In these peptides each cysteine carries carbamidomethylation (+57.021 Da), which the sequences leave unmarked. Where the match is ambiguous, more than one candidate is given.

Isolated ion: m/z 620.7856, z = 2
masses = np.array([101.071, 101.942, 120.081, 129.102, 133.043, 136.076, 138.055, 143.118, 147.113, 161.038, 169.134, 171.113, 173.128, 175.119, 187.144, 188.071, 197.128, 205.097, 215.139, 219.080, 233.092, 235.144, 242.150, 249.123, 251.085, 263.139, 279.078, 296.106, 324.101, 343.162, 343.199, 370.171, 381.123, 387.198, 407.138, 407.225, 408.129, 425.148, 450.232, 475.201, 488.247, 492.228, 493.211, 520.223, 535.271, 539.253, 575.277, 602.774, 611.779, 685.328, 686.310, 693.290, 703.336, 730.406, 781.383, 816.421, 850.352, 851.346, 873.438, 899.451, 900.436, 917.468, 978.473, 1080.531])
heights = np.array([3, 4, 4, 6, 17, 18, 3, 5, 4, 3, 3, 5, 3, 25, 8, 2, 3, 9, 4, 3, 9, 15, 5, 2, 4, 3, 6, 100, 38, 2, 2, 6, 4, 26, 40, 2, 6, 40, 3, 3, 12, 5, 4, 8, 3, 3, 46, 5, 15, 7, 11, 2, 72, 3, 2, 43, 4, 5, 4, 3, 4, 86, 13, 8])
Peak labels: 175.119 y1 +R; 387.198 y3 +PD; 488.247 y4 +T; 575.277 y5 +S; 703.336 y6 +Q; 816.421 y7 +I; 917.468 y8 +T; 1080.531 y9 +Y; 324.101 b2 +CY; 425.148 b3 +T; 370.171 y3-17; 685.328 y6-18; 686.310 y6-17; 343.162 y6-18(2+); 899.451 y8-18; 900.436 y8-17; 450.232 y8-18(2+); 407.138 b3-18; 520.223 b4-18; 133.043 a1; 296.106 a2; 611.779 p-18(2+); 187.144 int TI-28; 197.128 int TI-18; 215.139 int TI; 242.150 int IQ; 343.199 int TIQ; 101.071 immonium Q; 136.076 immonium Y
Interpretation: CYTIQSTPDR
Match confidence: high
Molecular formula: C51H81N15O19S
Calculated mass: 1239.5554 Da
Error: +1.0 ppm
Intensity explained: 80%
Cleavages seen: 8 of 9
Observed mass: 1239.557 Da

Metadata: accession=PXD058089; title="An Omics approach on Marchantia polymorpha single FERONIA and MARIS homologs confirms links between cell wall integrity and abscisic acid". The sample derives from Marchantia polymorpha. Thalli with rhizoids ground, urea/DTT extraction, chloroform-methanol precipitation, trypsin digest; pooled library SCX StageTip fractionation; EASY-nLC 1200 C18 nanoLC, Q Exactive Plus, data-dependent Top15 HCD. Recorded for this sample: run type: fraction series; material: thallus with rhizoids; pooled conditions: Tak-1, Tak-2, Mpfer-1, Mpmri-1; extract: strong cation exchange fractionation; fraction: SCX fraction 5. The protein sample was treated with trypsin for digestion. Recorded with HCD fragmentation (instrument: Q Exactive Plus).